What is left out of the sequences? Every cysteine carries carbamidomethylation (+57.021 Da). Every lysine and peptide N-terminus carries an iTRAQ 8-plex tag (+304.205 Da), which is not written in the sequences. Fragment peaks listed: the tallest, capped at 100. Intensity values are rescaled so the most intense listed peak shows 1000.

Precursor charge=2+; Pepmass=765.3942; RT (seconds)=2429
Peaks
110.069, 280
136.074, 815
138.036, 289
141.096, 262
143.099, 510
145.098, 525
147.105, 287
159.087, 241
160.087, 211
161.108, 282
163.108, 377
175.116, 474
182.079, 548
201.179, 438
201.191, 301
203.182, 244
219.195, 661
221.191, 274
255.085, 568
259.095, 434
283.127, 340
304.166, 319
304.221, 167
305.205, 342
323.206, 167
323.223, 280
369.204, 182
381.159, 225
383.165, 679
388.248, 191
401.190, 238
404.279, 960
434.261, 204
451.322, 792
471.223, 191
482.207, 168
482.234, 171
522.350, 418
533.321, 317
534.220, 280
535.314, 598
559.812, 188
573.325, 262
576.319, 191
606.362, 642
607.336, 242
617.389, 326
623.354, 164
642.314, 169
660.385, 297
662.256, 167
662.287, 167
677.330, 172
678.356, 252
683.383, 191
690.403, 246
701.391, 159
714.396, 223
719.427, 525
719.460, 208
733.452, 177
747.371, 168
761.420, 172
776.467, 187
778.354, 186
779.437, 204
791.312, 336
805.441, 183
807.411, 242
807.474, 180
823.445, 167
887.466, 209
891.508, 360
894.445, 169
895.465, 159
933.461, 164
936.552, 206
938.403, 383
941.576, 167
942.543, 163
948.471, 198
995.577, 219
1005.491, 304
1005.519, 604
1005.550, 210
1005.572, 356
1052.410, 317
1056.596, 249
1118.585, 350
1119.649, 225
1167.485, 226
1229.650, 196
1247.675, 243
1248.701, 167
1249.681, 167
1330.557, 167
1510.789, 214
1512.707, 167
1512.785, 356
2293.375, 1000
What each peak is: 182.079 y1+, 283.127 y2+, 404.279 b1+, 535.314 b2+, 606.362 b3+, 719.427 b4+, 776.467 b5+, 891.508 b6+, 1005.519 b7+, 1247.675 b9+, 1229.650 b9-H2O+, 136.074 immonium Y
Best hit: VMAIGDNIETY
Probability: 0.99
Mods: only the fixed ones
Formula: C60[13C]7H108N15[15N]O22S
Calculated mass: 1528.7750 Da
Precursor mass error: -0.8 ppm
Intensity explained: 20%
Cleavages seen: 9 of 10
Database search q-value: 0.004
Measured neutral mass: 1528.774 Da
Cleavage: one end was not made by the enzyme

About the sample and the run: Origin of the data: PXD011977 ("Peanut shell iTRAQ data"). Sampled organism(s): Arachis hypogaea. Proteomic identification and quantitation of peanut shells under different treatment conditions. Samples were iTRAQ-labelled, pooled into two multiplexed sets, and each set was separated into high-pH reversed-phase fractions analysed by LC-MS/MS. Sample conditions: run type: fraction series; material: shell; extract: high-pH reversed-phase peptide fraction; itraq channels: mixed treatment conditions. Digestion was done with trypsin. Source instrument: TripleTOF 5600.